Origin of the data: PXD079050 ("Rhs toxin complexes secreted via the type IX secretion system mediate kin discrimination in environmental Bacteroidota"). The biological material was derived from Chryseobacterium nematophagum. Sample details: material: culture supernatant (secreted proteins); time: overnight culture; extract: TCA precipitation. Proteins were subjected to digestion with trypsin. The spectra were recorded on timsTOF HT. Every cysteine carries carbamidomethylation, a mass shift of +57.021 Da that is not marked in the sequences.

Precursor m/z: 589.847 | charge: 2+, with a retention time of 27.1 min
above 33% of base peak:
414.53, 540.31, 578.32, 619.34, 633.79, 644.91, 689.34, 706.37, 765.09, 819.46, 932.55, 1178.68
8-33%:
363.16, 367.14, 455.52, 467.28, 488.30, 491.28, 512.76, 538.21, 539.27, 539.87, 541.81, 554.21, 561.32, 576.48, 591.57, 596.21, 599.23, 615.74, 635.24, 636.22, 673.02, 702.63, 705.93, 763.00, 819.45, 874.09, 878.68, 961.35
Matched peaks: {"491.28": "y4", "578.32": "y5", "819.46": "y7", "932.55": "y8", "540.31": "y9++", "1178.68": "precursor"}
Candidate: VFIIQSTDKK [0.99]
PTMs: none
Explained intensity: 25%
Source protein: DNA helicase RecQ (recQ, A0A3M7TK63)
Taxon: Chryseobacterium nematophagum
Measured neutral mass: 1177.679 Da
Stretches of unproven order: I4-Q5, T7-K10